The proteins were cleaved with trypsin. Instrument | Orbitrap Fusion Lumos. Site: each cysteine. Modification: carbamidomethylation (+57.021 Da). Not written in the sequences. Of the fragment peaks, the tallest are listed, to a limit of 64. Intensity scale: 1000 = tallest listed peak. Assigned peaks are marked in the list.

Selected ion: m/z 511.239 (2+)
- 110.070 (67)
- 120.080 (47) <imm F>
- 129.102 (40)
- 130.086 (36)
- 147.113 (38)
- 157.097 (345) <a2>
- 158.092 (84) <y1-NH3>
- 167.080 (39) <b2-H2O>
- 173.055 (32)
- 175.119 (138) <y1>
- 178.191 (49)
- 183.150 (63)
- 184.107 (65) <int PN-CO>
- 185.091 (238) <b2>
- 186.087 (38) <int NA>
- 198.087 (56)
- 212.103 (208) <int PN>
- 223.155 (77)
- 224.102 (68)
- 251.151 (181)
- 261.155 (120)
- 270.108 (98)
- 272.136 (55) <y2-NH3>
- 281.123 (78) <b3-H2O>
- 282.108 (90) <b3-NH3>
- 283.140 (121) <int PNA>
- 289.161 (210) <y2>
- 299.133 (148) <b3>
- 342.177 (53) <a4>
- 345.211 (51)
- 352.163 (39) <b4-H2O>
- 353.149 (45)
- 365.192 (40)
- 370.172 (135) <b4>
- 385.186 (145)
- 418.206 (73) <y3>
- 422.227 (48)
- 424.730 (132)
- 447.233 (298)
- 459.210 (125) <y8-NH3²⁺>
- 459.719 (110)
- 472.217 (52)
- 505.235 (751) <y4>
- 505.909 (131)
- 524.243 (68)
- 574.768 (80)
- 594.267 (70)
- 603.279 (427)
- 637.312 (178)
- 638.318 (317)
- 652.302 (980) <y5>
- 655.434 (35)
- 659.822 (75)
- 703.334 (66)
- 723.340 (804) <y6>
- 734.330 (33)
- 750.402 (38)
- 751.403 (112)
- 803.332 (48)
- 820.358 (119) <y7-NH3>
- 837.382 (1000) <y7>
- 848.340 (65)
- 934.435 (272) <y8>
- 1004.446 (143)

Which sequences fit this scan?
SPNAFSENR
How sure: 99%

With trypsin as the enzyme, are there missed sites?
None were missed.